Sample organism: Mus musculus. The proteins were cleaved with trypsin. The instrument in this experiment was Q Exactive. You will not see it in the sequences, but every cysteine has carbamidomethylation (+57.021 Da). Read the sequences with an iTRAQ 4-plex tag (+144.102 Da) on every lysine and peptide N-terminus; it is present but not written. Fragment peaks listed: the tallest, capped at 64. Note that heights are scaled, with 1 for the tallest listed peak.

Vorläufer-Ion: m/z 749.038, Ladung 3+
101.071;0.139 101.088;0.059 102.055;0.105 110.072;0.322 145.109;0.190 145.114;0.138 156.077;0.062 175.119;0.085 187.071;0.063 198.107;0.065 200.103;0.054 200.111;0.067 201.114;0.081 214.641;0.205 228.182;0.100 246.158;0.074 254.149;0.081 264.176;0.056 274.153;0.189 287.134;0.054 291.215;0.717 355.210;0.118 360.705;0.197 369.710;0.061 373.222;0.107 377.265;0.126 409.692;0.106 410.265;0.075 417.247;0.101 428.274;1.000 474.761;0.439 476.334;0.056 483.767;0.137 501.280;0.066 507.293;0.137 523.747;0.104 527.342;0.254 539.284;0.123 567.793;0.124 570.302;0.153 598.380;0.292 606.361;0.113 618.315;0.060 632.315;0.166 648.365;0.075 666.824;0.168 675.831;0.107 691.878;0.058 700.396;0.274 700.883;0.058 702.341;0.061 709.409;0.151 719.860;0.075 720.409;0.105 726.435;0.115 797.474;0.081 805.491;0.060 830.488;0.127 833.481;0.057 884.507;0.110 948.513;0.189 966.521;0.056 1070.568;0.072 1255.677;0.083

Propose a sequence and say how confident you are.
RHS[Phospho]VNLDEGESAQAVHK [99%]

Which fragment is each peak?
immonium Q at 101.071, immonium E at 102.055, immonium H at 110.072, tag ion at 145.109, internal EG at 187.071, internal AQ at 200.103, y2^2 at 214.641, b3-98^2 at 254.149, y3^2 at 264.176, internal SAQ at 287.134, y1 at 291.215, y5-17^2 at 355.210, b5-98^2 at 360.705, b5^2 at 409.692, y2-18 at 410.265, b6-98^2 at 417.247, y2 at 428.274, b7-98^2 at 474.761, b3-98 at 507.293, b7^2 at 523.747, y3 at 527.342, b8-98^2 at 539.284, b9-98^2 at 567.793, y4 at 598.380, b4-98 at 606.361, b10-98^2 at 632.315, b11-98^2 at 675.831, y5-17 at 709.409, b5-98 at 720.409, y5 at 726.435, y6 at 797.474, b6-98 at 833.481, y7 at 884.507, b7-98 at 948.513, y9 at 1070.568

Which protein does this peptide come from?
Proliferation marker protein Ki-67 (Mki67, E9PVX6), residues 335 to 351.

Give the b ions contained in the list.
b5 and b7.

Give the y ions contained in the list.
y1, y2, y3, y4, y5, y6, y7 and y9.

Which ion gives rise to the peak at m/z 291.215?
Ion y1 is the peak at m/z 291.215: the last residue (K), charge 1+.